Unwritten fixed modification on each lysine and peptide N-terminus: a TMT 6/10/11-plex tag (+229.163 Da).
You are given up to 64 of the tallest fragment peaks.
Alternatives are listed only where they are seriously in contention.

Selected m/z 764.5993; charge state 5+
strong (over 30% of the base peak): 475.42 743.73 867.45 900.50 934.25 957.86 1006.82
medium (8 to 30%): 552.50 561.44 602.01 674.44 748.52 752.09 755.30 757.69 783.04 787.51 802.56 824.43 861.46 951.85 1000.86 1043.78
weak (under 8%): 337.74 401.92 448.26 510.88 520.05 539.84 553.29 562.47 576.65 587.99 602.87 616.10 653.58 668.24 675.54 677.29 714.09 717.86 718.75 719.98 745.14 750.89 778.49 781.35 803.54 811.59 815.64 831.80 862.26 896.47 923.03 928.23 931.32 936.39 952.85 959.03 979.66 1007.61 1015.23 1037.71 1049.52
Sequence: M(ox)ALLQM(ox)ATVEEAIQALIDLHNYNLGENHHLR
Assignment confidence: secure
PTMs: oxidation on M1 and oxidation on M6 | Elemental formula: C163[13C]4H269N46[15N]O51S2 | Calculated mass: 3817.9447 Da | Error: +4.0 ppm | Share of listed intensity explained: 58% | Bonds covered: 11 of 30
What each peak is: 867.45 [y_22+++]; 934.25 [y_24+++]; 957.86 [y_25+++]; 900.50 [y_23+++]; 475.42 [b_6++]; 1006.82 [y_26+++]; 561.44 [b_3]; 674.44 [b_4]; 824.43 [y_21+++]; 802.56 [b_5]; 787.51 [y_6-H2O]; 757.69 [y_19+++]; 675.54 [b_4 isotope]; 1015.23 [y_17++]; 803.54 [b_5 isotope]; 448.26 [b_2]

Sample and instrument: The specimen is from Homo sapiens. The study examines which biological processes MYDGF regulates in lung cells, following its identification as a candidate regulator in EGFR wild-type lung adenocarcinoma. Cells from a normal lung fibroblast line, an EGFR wild-type and an EGFR-mutant adenocarcinoma line were treated with control or MYDGF siRNA and compared by TMT 6-plex proteomics. All six runs are strong cation exchange fractions of one pooled TMT mix. Digestion of the proteins employed trypsin. Acquisition: CID on Orbitrap Fusion Lumos. Fragment m/z values are accurate only to about 0.5.